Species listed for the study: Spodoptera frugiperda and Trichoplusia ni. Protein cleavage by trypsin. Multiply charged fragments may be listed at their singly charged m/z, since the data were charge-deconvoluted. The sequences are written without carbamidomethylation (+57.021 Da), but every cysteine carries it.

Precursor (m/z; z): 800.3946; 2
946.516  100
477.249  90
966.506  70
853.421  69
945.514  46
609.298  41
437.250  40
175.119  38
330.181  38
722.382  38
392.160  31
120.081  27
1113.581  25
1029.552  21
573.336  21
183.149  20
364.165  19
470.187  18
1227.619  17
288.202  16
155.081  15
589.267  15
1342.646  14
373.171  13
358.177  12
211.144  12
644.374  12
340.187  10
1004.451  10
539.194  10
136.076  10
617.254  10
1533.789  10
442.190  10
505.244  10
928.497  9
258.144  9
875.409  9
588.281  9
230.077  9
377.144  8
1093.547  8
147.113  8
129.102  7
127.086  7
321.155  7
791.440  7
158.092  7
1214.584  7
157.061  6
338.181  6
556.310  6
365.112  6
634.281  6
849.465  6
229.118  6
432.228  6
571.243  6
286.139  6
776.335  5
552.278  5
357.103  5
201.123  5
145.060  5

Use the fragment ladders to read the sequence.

The 2+ precursor at m/z 800.3946 corresponds to a neutral mass of 1598.775 Da.

Take water plus a proton (19.018) as the start and read the y series from the C-terminus:
y1 175.119: +156.101 = R
y2 338.181: +163.062 = Y
y3 437.250: +99.069 = V
y4 552.278: +115.028 = D
y5 609.298: +57.020 = G
y6 722.382: +113.084 = L/I
y7 853.421: +131.039 = M
y8 966.506: +113.085 = L/I
y9 1113.581: +147.075 = F
y10 1227.619: +114.038 = N
y11 1342.646: +115.027 = D
From: last y ion; to: whole peptide (MH+); difference: 257.14 = a gap, perhaps A + W, or E + K, or R + T

b ions: N-terminus first, starting mass one proton (1.007):
b2 145.060: +144.053 = a gap, perhaps G + S
b3 258.144: +113.084 = L/I
b4 373.171: +115.027 = D
b6 634.281: +261.110 = a gap, perhaps F + N

So far the sequence reads [144.053]LDNFLMLGDVYR, with masses in place of the unread parts. L = Leu or Ile.

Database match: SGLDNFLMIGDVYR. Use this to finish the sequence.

- SG: calculated 144.053, observed 144.053
Whole peptide: calculated 1598.776 Da, measured 1598.775.

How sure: 0.99
Fragment annotation:
imm. F 120.081
imm. Y 136.076
b2 145.060
y1-NH3 158.092
y1 175.119
internal-LD-CO 201.123
internal-LD 229.118
internal-DN 230.077
b3 258.144
internal-GLD 286.139
y2-NH3 321.155
y2 338.181
b4 373.171
internal-DNF 377.144
y3 437.250
b5-NH3 470.187
y4 552.278
y5 609.298
b6-NH3 617.254
b6 634.281
y6 722.382
y7 853.421
y8 966.506
y9 1113.581
y10 1227.619
y11 1342.646